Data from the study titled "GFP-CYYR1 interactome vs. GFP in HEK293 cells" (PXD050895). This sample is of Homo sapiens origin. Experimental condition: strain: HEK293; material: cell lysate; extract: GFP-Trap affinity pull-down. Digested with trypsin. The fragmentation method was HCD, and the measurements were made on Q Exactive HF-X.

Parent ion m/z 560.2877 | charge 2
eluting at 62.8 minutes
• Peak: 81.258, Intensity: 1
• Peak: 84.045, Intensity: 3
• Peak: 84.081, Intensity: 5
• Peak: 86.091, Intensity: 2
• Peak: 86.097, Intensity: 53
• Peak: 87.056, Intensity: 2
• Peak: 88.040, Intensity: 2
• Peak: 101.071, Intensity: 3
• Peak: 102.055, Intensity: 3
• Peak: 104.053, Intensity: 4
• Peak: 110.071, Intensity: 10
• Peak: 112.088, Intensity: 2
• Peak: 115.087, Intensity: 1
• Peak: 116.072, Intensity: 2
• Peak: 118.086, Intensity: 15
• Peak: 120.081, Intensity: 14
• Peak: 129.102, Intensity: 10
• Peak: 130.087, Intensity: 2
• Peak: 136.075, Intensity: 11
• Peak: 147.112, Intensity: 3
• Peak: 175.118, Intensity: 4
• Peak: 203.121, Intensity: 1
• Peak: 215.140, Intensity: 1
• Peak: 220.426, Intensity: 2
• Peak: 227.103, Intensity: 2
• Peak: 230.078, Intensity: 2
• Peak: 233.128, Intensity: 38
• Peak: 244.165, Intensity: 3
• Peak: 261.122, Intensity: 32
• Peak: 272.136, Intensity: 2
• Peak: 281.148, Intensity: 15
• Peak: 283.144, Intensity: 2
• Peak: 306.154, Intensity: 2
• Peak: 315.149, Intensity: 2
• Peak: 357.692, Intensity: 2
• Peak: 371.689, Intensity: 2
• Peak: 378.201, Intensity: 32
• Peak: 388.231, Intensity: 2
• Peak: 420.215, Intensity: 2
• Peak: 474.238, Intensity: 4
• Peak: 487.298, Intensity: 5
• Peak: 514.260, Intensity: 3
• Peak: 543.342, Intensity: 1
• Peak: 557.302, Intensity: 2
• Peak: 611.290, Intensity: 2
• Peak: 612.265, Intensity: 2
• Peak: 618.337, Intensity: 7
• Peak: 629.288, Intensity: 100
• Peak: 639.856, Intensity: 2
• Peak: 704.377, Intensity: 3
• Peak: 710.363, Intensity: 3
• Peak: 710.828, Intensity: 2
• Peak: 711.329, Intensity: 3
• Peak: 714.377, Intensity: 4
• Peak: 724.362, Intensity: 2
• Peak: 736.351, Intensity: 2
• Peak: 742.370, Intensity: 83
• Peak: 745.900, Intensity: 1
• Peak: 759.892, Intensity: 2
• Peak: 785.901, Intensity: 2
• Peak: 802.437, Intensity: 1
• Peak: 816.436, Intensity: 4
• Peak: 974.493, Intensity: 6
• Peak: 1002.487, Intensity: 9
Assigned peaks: y1 +V = 118.086; y2 +Y = 281.148; y3 +P = 378.201; b2 +RD = 272.136; b4 +IE = 514.260; b5 +D = 629.288; b5^2+ = 315.149; b6 +I = 742.370; b6^2+ = 371.689; b7^2+ +P = 420.215; b8 +Y = 1002.487; b5-17 = 612.265; b6-18 = 724.362; a6 = 714.377; a8 = 974.493; internal PY-28 = 233.128; internal PY = 261.122; Imm-E-18 = 84.045; Imm-L/I = 86.097; Imm-D = 88.040; Imm-E = 102.055; Imm-R-17 = 112.088; Imm-Y = 136.075
Putative IDs:
1. RDIEDIPYV, probability 0.99
Modified residues: none
Formula: C50H78N12O17
Theoretical neutral mass: 1118.5608 Da
Matched intensity: 76%
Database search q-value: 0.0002
Precursor neutral mass: 1118.561 Da